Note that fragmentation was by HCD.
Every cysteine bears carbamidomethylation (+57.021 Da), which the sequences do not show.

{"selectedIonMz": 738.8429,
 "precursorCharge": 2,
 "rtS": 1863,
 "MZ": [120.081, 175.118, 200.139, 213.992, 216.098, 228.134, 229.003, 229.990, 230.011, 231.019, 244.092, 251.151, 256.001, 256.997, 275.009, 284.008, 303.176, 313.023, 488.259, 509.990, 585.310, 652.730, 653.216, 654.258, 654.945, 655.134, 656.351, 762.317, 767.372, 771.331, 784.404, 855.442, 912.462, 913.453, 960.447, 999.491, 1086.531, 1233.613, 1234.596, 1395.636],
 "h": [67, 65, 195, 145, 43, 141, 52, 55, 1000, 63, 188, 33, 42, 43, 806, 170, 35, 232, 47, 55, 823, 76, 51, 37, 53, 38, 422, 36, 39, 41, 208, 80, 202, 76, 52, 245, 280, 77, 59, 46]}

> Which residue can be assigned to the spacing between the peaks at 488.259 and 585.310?
The interval measures 97.051 and matches proline (P), residue mass 97.053.

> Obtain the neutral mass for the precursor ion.
Neutral mass = 2 × (m/z − 1.00728) = 1475.671 Da.

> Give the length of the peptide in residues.
14 residues.

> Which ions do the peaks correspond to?
175.118 is y1 | 303.176 is y2 | 488.259 is y4 | 585.310 is y5 | 656.351 is y6 | 784.404 is y7 | 855.442 is y8 | 912.462 is y9 | 999.491 is y10 | 1086.531 is y11 | 1233.613 is y12 | 244.092 is b2 | 767.372 is y7-17 | 216.098 is a2 | 120.081 is F immonium

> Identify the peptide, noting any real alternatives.
DQFSSGAQAPNAQR
Estimated probability: 99%
Other contenders: nothing close